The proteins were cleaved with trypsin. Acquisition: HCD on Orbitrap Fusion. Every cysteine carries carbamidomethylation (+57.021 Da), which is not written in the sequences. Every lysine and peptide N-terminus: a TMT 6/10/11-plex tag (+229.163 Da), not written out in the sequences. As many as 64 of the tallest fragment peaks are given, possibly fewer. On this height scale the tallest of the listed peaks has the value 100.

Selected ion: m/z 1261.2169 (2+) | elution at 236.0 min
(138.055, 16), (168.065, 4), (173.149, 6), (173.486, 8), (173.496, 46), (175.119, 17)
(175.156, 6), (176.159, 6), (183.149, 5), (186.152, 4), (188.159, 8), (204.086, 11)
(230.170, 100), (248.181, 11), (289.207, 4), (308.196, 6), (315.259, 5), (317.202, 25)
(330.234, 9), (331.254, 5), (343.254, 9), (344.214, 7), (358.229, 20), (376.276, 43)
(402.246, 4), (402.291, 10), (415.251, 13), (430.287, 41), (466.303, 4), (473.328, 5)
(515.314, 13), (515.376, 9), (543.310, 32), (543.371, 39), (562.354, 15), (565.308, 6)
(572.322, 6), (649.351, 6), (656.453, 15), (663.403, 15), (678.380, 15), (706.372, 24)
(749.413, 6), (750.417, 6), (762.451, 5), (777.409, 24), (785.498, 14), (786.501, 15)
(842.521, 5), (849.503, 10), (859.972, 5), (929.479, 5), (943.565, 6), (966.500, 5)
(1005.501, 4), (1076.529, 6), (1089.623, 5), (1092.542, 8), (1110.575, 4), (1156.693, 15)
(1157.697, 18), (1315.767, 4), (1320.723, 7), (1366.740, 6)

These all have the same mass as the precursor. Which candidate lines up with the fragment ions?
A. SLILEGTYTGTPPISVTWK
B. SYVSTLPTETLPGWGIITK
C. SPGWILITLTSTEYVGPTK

SLILEGTYTGTPPISVTWK (A).

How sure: 99%
Peak identities:
230.170 cleaved tag
289.207 a1
308.196 PPI internal
317.202 b1
376.276 y1
402.291 a2
430.287 b2
515.376 a3
543.371 b3
562.354 y2
656.453 b4
663.403 y3
785.498 b5
842.521 b6
849.503 y5
859.972 y14-H2O^2+
943.565 b7
1156.693 y8
1157.697 y8 M+1